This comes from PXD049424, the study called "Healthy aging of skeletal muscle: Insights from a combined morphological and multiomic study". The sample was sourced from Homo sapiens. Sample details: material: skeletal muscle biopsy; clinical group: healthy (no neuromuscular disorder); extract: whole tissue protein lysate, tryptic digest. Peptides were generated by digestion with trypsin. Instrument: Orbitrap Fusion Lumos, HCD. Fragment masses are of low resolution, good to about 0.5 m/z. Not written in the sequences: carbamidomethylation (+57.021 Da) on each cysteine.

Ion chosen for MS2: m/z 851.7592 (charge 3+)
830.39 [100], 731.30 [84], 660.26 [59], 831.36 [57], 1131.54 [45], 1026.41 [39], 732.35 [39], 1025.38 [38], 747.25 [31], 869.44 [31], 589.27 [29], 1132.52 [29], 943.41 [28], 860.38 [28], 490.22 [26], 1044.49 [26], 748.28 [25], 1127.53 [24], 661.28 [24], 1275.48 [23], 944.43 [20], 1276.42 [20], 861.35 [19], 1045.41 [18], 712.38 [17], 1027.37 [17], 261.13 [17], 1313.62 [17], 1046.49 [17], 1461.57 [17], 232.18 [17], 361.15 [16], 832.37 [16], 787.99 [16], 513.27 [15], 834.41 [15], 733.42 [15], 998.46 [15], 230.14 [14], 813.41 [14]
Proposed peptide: KTASEMVLADDNFSTIVAAVEEGR
Confidence: almost certain, 99%
Bonds covered: 15 of 23 | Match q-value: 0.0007 | Observed mass: 2552.256 Da | Termini: one end was not made by the enzyme | Residues the ladder does not order: K1-T2, S4-V7, A9-N12, G23-R24
Identified fragments:
mz,ion
230.14,b2
232.18,y2
361.15,y3
490.22,y4
589.27,y5
660.26,y6
661.28,y6 M+1
731.30,y7
732.35,y7 M+1
747.25,b7
813.41,y8-NH3
830.39,y8
831.36,y8 M+1
860.38,b8
861.35,b8 M+1
943.41,y9
944.43,y9 M+1
1044.49,y10
1045.41,y10 M+1
1127.53,y21^2+
1131.54,y11
1132.52,y11 M+1
1275.48,b12
1276.42,b12 M+1